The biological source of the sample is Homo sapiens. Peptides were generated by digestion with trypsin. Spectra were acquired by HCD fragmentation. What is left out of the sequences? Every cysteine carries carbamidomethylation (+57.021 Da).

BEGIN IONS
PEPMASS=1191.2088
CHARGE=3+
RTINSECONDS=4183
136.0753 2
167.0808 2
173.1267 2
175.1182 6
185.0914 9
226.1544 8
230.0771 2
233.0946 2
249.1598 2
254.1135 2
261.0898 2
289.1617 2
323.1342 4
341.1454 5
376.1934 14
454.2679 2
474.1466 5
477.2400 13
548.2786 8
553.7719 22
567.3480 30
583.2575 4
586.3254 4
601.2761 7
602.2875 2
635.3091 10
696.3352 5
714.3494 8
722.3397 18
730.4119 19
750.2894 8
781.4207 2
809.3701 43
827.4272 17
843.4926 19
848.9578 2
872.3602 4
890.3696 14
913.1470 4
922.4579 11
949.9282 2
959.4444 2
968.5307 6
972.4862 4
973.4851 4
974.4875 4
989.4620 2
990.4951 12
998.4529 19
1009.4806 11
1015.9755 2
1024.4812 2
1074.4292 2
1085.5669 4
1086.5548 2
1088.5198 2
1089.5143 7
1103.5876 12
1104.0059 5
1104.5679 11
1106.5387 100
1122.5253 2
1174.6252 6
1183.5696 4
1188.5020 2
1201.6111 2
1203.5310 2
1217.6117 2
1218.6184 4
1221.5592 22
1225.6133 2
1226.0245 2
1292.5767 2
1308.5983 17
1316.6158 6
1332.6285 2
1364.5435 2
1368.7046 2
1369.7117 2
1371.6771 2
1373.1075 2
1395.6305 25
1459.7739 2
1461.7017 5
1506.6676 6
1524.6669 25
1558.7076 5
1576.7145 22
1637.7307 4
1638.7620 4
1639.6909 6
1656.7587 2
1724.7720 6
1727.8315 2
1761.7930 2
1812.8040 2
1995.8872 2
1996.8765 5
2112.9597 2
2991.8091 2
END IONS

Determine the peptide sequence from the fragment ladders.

Neutral precursor mass: 3570.605 Da, from m/z 1191.2088 at charge 3+.

y series (read from the C-terminus; start 19.018, water plus a proton):
y1 175.1182: +156.1004 = R
y2 289.1617: +114.0435 = N
y3 376.1934: +87.0317 = S
y4 477.2400: +101.0466 = T
y5 548.2786: +71.0386 = A
y6 635.3091: +87.0305 = S
y7 722.3397: +87.0306 = S
y8 809.3701: +87.0304 = S
y9 922.4579: +113.0878 = L/I
y10 1009.4806: +87.0227 = S
y11 1106.5387: +97.0581 = P
y12 1221.5592: +115.0205 = D
y13 1308.5983: +87.0391 = S
y14 1395.6305: +87.0322 = S
y15 1524.6669: +129.0364 = E
y17 1724.7720: +200.1051 = possibly L/I + S, or T + V (order not shown)
y ion 1995.8872: +271.1152 = possibly D + R (order not shown)
From the last y ion to the intact peptide (MH+): 1575.72 = an unread stretch

b series (read from the N-terminus; start 1.007, a proton):
b2 261.0898: +260.0825 = possibly E + M (order not shown)
b ion 714.3494: +453.2596 = an unread stretch
b ion 827.4272: +113.0778 = L/I
b ion 990.4951: +163.0679 = Y
b ion 1103.5876: +113.0925 = L/I
b ion 1217.6117: +114.0241 = N
b ion 1332.6285: +115.0168 = D
b ion 1576.7145: +244.0860 = possibly D + E, or M(+15.99) + P (order not shown)

Partial sequence: {260.0825}{453.2596}LYLND{244.0860}{271.1152}{200.1051}ESSDPSLSSSATSNR. L is written for L/I.

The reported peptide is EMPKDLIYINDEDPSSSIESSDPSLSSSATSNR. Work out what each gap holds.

260.0825 Da is EM, whose residues add up to 260.083.
453.2596 Da is PKDL, whose residues add up to 453.259.
244.0860 Da is ED, whose residues add up to 244.070.
271.1152 Da is PSS, whose residues add up to 271.117.
200.1051 Da is SI, whose residues add up to 200.116.
Whole peptide: calculated 3570.616 Da, measured 3570.605.

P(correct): 0.99
Peak identities:
* 136.0753 = imm(Y)
* 167.0808 = int. PS-H2O
* 175.1182 = y1
* 185.0914 = int. PS
* 226.1544 = int. PK
* 230.0771 = int. ND
* 233.0946 = a2
* 261.0898 = b2
* 289.1617 = y2
* 376.1934 = y3
* 454.2679 = int. PKDL
* 474.1466 = int. NDED
* 477.2400 = y4
* 548.2786 = y5
* 553.7719 = y11++
* 567.3480 = int. PKDLI
* 583.2575 = b5-H2O
* 601.2761 = int. PSSSIE
* 602.2875 = y12-H2O++
* 635.3091 = y6
* 696.3352 = b6-H2O
* 714.3494 = b6
* 722.3397 = y7
* 730.4119 = int. PKDLIY
* 809.3701 = y8
* 827.4272 = b7
* 922.4579 = y9
* 949.9282 = y19++
* 972.4862 = b8-H2O
* 973.4851 = b8-NH3
* 974.4875 = b8-NH3 M+1
* 989.4620 = y20-H2O++
* 990.4951 = b8
* 998.4529 = y20++
* 1009.4806 = y10
* 1015.9755 = b18-NH3++
* 1024.4812 = b18++
* 1085.5669 = b9-H2O
* 1086.5548 = b9-NH3
* 1088.5198 = y11-H2O
* 1089.5143 = y11-NH3
* 1103.5876 = b9
* 1106.5387 = y11
* 1217.6117 = b10
* 1221.5592 = y12
* 1226.0245 = y24-H2O++
* 1308.5983 = y13
* 1332.6285 = b11
* 1373.1075 = y26++
* 1395.6305 = y14
* 1461.7017 = b12
* 1506.6676 = y15-H2O
* 1524.6669 = y15
* 1558.7076 = b13-H2O
* 1576.7145 = b13
* 1637.7307 = y16
* 1656.7587 = b14-NH3
* 1724.7720 = y17
* 1995.8872 = y20